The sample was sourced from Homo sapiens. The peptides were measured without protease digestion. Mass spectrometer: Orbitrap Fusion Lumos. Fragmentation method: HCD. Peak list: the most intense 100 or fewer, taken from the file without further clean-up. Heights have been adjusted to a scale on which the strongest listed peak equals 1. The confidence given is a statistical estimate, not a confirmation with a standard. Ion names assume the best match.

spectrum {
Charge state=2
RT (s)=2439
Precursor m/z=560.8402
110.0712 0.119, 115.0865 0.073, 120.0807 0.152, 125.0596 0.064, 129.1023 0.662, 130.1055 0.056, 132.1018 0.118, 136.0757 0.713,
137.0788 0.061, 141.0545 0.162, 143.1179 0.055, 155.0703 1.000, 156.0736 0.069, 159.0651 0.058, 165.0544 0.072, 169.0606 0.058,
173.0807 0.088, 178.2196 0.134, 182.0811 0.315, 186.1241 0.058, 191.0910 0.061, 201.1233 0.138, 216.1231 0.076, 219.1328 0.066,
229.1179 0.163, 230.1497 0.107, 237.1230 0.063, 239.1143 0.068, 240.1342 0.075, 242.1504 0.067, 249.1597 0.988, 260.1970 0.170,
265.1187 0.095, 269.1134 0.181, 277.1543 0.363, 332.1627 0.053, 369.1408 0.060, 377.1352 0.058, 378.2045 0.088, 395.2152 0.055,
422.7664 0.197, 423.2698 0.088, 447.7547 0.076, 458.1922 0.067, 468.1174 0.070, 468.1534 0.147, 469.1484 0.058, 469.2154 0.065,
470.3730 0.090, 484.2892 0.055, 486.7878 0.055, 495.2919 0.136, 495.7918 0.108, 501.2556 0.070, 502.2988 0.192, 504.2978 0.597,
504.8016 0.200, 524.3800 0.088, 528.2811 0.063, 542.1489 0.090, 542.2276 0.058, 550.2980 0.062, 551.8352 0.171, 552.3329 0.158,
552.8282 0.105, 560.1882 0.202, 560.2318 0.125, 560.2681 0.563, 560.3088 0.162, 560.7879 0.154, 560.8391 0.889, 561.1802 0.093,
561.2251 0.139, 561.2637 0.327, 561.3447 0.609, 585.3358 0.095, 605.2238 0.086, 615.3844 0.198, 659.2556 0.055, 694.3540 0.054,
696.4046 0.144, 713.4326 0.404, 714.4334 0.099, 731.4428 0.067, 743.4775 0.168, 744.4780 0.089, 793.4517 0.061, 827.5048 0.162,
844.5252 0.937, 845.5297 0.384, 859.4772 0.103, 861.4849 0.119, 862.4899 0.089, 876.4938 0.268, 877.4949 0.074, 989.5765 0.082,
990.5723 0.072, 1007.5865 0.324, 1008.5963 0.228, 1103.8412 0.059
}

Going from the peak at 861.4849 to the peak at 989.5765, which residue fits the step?
A residue mass of 128.0950, that of lysine (K), matches the observed gap of 128.0916.

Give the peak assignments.
y1 +I	132.1018
y2 +K	260.1970
y4 +NQ	502.2988
y5 +L	615.3844
y6 +K	743.4775
y7 +T	844.5252
y7^2	422.7664
y8 +Y	1007.5865
y8^2	504.2978
b2 +IY	277.1543
b3 +T	378.2045
b7	861.4849
b8 +K	989.5765
b8^2	495.2919
y4-18	484.2892
y7-17	827.5048
a2	249.1597
precursor-18^2	551.8352
precursor^2	560.8391
internal TK	230.1497
internal YT-28	237.1230
internal YT	265.1187
imm Y	136.0757
imm Y M+1	137.0788
y7^2 M+1	423.2698
b8^2 M+1	495.7918
y8^2 M+1	504.8016
precursor-18^2 M+1	552.3329
y6 M+1	744.4780
y7 M+1	845.5297
b7 M+1	862.4899
b8 M+1	990.5723
y8 M+1	1008.5963

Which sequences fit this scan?
IYTKLNQKI
Match confidence: 0.99